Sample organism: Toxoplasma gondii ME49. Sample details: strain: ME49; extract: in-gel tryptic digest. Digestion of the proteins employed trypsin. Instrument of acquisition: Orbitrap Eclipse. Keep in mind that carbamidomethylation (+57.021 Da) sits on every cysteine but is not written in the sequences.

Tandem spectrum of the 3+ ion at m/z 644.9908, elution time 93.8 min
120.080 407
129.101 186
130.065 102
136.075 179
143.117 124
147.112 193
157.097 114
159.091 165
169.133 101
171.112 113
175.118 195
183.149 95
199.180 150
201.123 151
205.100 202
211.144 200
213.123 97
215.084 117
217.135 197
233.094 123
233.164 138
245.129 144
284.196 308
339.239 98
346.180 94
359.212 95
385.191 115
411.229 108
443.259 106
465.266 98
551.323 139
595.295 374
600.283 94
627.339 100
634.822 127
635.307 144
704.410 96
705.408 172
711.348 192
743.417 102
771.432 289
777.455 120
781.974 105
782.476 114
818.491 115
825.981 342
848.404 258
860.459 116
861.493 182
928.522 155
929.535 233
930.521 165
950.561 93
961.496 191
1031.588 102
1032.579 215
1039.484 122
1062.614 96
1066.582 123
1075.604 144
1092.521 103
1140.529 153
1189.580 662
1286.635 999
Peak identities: 147.112 is y1 +K, 411.229 is y3 +YT, 711.348 is y5 +WN, 848.404 is y6 +H, 961.496 is y7 +I, 1092.521 is y8 +M, 1189.580 is y9 +P, 595.295 is y9++, 1286.635 is y10 +P, 171.112 is b2 +LG, 284.196 is b3 +L, 129.101 is y1-H2O, 634.822 is y10-H2O++, 635.307 is y10-NH3++, 143.117 is a2, 346.180 is int. LMT, 136.075 is Imm-Y, 159.091 is Imm-W
ID: LGLMTMPPMIHWNYTK
Probability correct: 99%
Modified residues: none
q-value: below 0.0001
From protein: Integral membrane protein, DUF56 family protein, putative (TGME49_315930, A0A125YV30)
Neutral mass: 1931.951 Da
Order not shown by the fragments: L1-G2, M4-M6, W12-N13, Y14-T15